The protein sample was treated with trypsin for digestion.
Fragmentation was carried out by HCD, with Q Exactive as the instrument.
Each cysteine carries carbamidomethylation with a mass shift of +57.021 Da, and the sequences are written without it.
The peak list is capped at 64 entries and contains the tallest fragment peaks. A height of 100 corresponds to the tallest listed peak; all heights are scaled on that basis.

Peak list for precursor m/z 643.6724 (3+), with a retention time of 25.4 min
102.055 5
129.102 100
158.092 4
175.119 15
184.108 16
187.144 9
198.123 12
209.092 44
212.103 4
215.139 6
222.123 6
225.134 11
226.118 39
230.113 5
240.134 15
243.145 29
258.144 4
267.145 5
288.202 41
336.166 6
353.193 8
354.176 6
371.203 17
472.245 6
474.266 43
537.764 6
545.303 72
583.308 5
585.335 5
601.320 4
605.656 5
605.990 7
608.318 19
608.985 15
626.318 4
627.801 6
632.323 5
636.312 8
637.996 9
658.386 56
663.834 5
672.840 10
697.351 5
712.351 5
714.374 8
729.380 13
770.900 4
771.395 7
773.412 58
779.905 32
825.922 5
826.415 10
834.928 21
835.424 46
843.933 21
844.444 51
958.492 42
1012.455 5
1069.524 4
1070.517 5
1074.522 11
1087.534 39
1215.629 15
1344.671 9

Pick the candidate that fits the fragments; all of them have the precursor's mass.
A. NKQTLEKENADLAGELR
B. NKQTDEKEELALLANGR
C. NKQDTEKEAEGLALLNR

Chosen: A (NKQTLEKENADLAGELR).

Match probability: 99%
Fragment ions: 545.303 -> y5, 773.412 -> y7, 658.386 -> y6, 844.444 -> y8, 835.424 -> y15-NH3²⁺, 474.266 -> y4, 958.492 -> y9, 288.202 -> y2, 1087.534 -> y10, 226.118 -> b2-NH3, 779.905 -> y14²⁺, 243.145 -> b2, 843.933 -> y15²⁺, 834.928 -> y15-H2O²⁺, 608.318 -> y11²⁺, 371.203 -> b3, 175.119 -> y1, 1215.629 -> y11, 240.134 -> int EK-H2O, 729.380 -> y13²⁺, 225.134 -> b2-H2O, 672.840 -> y12²⁺, 637.996 -> prec-NH3³⁺, 1344.671 -> y12, 187.144 -> int TL-CO, 353.193 -> b3-H2O, 636.312 -> b11²⁺, 714.374 -> b6, 605.990 -> y16³⁺ isotope, 771.395 -> y14-NH3²⁺, 354.176 -> b3-NH3, 215.139 -> int TL, 627.801 -> b11-NH3²⁺, 472.245 -> b4, 697.351 -> b6-NH3, 230.113 -> int QT, 605.656 -> y16³⁺, 585.335 -> b5, 663.834 -> y12-H2O²⁺, 1070.517 -> y10-NH3, 102.055 -> E immonium, 1069.524 -> y10-H2O, 158.092 -> y1-NH3, 770.900 -> y14-H2O²⁺, 212.103 -> int QT-H2O, 258.144 -> int EK